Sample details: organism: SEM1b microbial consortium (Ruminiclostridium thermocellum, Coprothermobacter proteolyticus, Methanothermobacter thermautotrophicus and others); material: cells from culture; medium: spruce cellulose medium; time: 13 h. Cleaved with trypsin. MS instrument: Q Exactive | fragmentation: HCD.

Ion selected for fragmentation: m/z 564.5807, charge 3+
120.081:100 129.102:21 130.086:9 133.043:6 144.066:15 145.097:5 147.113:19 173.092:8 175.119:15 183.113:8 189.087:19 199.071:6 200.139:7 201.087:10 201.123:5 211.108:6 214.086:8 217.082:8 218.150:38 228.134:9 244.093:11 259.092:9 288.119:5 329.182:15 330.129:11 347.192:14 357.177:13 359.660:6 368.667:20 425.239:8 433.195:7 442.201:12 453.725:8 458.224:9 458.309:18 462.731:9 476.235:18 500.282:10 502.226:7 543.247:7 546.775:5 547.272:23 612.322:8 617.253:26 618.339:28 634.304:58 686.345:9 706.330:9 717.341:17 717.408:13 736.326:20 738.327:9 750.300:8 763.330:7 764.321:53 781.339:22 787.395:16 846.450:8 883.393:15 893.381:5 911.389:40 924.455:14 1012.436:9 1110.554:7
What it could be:
* DTERDFFM[+15.9949]SAEEAK (confidence 99%)
Error: +3.4 ppm | Bonds covered: 11 of 13 | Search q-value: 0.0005 | Protein match: ATP-dependent Clp protease proteolytic subunit (clpP, A3DJ10) | Protein's organism: Acetivibrio thermocellus | Neutral mass: 1690.720 Da
Assignments: {"147.11": "y1", "218.15": "y2", "347.19": "y3", "476.24": "y4", "547.27": "y5", "634.30": "y6", "781.34": "y7", "738.33": "y12²⁺", "217.08": "b2", "502.23": "b4", "617.25": "b5", "764.32": "b6", "911.39": "b7", "129.10": "y1-H2O", "130.09": "y1-NH3", "200.14": "y2-H2O", "201.12": "y2-NH3", "329.18": "y3-H2O", "458.22": "y4-H2O", "717.34": "y7-CH4SO", "763.33": "y7-H2O", "706.33": "y12-CH4SO²⁺", "199.07": "b2-H2O", "893.38": "b7-H2O", "189.09": "a2", "736.33": "a6", "883.39": "a7", "543.25": "precursor-CH4SO³⁺", "173.09": "internal AE-CO", "201.09": "internal AE", "259.09": "internal EE", "288.12": "internal SAE", "330.13": "internal AEE", "120.08": "imm F"}